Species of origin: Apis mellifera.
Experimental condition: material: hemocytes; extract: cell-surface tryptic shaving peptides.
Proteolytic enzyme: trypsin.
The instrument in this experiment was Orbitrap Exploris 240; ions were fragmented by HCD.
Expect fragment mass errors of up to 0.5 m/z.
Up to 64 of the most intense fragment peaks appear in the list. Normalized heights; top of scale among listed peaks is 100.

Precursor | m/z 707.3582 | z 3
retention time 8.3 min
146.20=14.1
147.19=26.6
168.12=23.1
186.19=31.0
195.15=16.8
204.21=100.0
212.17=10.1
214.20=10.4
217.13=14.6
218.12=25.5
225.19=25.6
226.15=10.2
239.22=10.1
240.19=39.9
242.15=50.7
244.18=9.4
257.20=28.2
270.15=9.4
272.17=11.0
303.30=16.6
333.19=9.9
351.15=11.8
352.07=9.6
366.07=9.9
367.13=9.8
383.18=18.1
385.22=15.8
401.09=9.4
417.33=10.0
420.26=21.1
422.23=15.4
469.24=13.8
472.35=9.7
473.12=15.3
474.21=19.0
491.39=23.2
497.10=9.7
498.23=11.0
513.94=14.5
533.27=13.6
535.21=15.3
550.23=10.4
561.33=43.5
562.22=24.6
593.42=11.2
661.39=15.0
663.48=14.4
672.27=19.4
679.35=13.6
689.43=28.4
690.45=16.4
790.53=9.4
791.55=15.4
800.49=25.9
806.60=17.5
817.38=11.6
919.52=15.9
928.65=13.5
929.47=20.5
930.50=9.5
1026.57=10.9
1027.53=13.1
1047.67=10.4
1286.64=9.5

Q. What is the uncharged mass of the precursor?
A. From (m/z − 1.00728) × 3 we get 2119.053 Da.

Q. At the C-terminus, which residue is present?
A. K, lysine.

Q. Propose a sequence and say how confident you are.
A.
1. IQVGHQQQQQQQQSGNVGK (prob. 0.99)

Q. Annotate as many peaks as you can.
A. y1+ at 147.19, y2-H2O+ at 186.19, y2+ at 204.21, a2+ at 214.20, b2-NH3+ at 225.19, b2+ at 242.15, y3+ at 303.30, y4+ at 417.33, y5+ at 474.21, y6+ at 561.33, b6+ at 663.48, y7+ at 689.43, y7+ 13C at 690.45, b7+ at 791.55, y8-NH3+ at 800.49, y8+ at 817.38, b8+ at 919.52, b9+ at 1047.67

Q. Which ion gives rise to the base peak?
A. m/z 204.21 is assigned as y2+, that is, the last 2 residues (GK), charge 1+.

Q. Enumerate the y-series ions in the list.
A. y1, y2, y3, y4, y5, y6, y7 and y8.

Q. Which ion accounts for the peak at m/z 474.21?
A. The identity of the m/z 474.21 peak is y5+: the last 5 residues (GNVGK), charge 1+.